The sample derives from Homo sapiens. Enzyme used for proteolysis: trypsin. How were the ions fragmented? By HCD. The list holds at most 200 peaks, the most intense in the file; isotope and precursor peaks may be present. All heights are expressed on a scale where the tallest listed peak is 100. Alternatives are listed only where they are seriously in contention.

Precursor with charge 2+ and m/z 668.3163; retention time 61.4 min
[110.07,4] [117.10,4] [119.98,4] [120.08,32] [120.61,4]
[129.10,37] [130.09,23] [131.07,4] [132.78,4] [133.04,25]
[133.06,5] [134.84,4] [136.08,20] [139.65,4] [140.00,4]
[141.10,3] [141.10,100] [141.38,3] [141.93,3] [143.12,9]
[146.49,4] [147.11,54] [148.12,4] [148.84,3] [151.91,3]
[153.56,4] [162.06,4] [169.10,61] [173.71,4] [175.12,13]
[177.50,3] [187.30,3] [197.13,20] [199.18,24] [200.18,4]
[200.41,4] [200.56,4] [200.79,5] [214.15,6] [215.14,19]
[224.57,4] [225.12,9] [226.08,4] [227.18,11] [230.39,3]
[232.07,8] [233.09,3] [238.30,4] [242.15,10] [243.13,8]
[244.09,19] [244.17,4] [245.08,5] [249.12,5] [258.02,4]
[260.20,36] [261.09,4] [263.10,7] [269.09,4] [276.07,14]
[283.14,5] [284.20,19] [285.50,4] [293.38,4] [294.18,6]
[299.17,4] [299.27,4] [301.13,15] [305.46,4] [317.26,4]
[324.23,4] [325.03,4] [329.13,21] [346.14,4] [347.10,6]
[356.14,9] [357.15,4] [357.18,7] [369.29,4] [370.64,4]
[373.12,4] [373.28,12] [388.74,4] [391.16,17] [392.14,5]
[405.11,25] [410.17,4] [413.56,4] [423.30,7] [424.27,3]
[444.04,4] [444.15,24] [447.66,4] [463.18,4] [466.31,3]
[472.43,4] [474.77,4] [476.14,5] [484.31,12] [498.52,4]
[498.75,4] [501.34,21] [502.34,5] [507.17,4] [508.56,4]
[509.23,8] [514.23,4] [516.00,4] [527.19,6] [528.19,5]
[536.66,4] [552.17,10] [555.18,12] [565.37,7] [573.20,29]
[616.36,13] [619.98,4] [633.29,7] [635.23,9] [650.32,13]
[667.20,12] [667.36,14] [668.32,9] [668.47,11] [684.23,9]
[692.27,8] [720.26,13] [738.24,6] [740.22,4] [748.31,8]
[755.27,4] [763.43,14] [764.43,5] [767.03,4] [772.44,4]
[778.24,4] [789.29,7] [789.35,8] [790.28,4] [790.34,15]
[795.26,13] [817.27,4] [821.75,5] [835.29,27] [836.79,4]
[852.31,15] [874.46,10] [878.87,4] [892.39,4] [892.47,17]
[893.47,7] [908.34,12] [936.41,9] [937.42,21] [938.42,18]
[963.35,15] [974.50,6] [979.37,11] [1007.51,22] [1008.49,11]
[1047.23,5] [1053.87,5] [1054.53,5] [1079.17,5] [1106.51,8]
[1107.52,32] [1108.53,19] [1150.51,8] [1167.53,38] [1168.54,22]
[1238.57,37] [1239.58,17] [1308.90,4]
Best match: PAC[Carbamidomethyl]DEFDQLIK
How sure: near certain, 99%
Also possible: none close
PTMs: carbamidomethylation on C3 | Formula: C58H90N14O20S | Calculated monoisotopic mass: 1334.6177 Da | Bonds covered: 10 of 10 | Source protein: Multiple PDZ domain protein (MPDZ, O75970) | Taxon: Homo sapiens
Annotation: 141.10 a2; 169.10 b2; 147.11 y1; 1167.53 y9; 129.10 y1-H2O; 1238.57 y10; 260.20 y2; 120.08 F immonium; 573.20 b5; 835.29 b7; 133.04 C(cam) immonium; 405.11 internal C[Carbamidomethyl]DE; 444.15 b4; 199.18 internal LI-CO; 130.09 y1-NH3; 1007.51 y8; 1168.54 y9 M+1; 329.13 b3; 501.34 y4; 244.09 internal DQ; 391.16 internal FDQ; 892.47 y7; 1239.58 y10 M+1; 301.13 a3; 963.35 b8; 763.43 y6; 276.07 internal C[Carbamidomethyl]D; 720.26 b6; 616.36 y5; 555.18 b5-H2O; 373.28 y3; 484.31 y4-NH3; 227.18 internal LI; 242.15 internal QL; 552.17 internal C[Carbamidomethyl]DEF; 874.46 y7-H2O; 668.32 p²⁺; 692.27 a6; 1150.51 y9-NH3; 232.07 internal AC[Carbamidomethyl]; 893.47 y7 M+1; 357.18 internal DQL; 263.10 internal FD; 214.15 internal QL-CO; 347.10 internal AC[Carbamidomethyl]D; 476.14 internal AC[Carbamidomethyl]DE; 502.34 y4 M+1; 245.08 internal DE; 764.43 y6 M+1; 392.14 internal DEF; 507.17 internal DEFD; 817.27 b7-H2O; 200.18 internal LI-CO M+1; 148.12 y1 M+1